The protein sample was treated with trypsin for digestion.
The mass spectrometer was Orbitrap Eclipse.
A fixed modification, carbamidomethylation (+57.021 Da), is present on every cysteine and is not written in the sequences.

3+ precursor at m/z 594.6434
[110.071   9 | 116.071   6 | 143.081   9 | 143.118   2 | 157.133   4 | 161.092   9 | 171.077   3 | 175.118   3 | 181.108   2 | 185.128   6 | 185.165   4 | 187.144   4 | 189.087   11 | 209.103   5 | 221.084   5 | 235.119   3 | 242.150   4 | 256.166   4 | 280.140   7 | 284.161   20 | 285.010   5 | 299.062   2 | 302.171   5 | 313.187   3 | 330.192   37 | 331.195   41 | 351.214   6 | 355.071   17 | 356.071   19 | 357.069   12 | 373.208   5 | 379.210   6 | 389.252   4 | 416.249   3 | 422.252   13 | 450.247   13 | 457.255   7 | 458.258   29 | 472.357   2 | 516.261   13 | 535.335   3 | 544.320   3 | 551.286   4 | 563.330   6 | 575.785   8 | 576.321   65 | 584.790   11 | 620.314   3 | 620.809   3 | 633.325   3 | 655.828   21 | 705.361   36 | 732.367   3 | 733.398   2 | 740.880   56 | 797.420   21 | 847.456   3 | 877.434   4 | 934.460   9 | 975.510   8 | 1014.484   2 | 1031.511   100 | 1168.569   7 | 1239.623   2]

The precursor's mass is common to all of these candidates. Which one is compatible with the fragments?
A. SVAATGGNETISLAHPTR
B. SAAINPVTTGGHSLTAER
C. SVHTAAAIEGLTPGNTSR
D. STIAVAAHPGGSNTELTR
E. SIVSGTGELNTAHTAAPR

Answer: D
Totals of matched b and y ions: 2 for A, 1 for B, 4 for C, 17 for D and 1 for E.

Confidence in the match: 99%
Fragment matches: 110.071 Imm-H, 143.081 int. AA, 157.133 int. IA-CO, 161.092 a2, 171.077 b2-H2O, 175.118 y1, 181.108 int. AH-CO, 185.128 int. IA, 189.087 b2, 209.103 int. AH, 235.119 int. HP, 242.150 int. AVA, 280.140 int. AAH, 284.161 b3-H2O, 302.171 b3, 313.187 int. AVAA, 373.208 b4, 379.210 int. VAAH, 389.252 y3, 516.261 y10++, 575.785 y11-H2O++, 584.790 y11++, 620.314 y12++, 655.828 y13++, 705.361 y14++, 732.367 y15-NH3++, 740.880 y15++, 797.420 y16++, 877.434 y8, 934.460 y9, 1014.484 y10-NH3, 1031.511 y10, 1168.569 y11, 1239.623 y12